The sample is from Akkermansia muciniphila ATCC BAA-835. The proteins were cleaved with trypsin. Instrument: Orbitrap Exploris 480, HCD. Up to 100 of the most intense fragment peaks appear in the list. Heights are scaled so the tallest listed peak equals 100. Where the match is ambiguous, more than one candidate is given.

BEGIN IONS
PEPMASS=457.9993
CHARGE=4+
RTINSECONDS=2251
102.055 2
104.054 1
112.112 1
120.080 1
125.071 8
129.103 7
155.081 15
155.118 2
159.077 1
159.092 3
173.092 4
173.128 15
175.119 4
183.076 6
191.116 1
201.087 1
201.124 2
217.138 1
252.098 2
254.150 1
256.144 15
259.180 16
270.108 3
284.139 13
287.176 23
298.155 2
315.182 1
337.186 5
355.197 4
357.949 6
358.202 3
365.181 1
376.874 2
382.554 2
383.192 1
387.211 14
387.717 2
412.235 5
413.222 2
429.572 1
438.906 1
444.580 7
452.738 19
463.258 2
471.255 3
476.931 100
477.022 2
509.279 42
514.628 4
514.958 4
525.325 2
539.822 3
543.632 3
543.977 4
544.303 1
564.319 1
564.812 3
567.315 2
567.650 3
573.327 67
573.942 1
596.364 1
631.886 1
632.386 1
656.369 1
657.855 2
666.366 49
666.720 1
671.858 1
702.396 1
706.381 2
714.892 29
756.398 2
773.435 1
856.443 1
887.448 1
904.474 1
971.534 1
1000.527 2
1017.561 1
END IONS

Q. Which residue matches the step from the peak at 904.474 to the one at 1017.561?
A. Taking the difference yields 113.087, in agreement with leucine or isoleucine (L/I), residue mass 113.084.

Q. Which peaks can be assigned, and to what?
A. 175.12 is y1, 287.18 is y4 2+, 702.40 is y5, 773.44 is y6, 904.47 is y7, 452.74 is y7 2+, 1017.56 is y8, 509.28 is y8 2+, 573.33 is y9 2+, 382.55 is y9 3+, 666.37 is y10 2+, 444.58 is y10 3+, 714.89 is y11 2+, 476.93 is y11 3+, 514.63 is y12 3+, 543.63 is y13 3+, 567.32 is y14 3+, 201.09 is b2, 463.26 is b8 2+, 756.40 is y6-NH3, 887.45 is y7-NH3, 1000.53 is y8-NH3, 564.32 is y9-H2O 2+, 564.81 is y9-NH3 2+, 657.86 is y10-NH3 2+, 706.38 is y11-NH3 2+, 183.08 is b2-H2O, 270.11 is b3-H2O, 383.19 is b4-H2O, 102.06 is a1, 173.09 is a2, 159.08 is internal-AS, 173.13 is internal-SL-CO, 201.12 is internal-SL, 256.14 is internal-PW-CO, 284.14 is internal-PW, 315.18 is internal-WK, 412.24 is internal-PWK, 104.05 is immonium M, 159.09 is immonium W, 514.96 is y12 3+ M+1, 567.65 is y14 3+ M+1

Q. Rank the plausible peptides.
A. EASLPWKLMAELRER
P(correct): 99%

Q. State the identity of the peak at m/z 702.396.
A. m/z 702.396: y5, the last 5 residues (ELRER), charge 1+.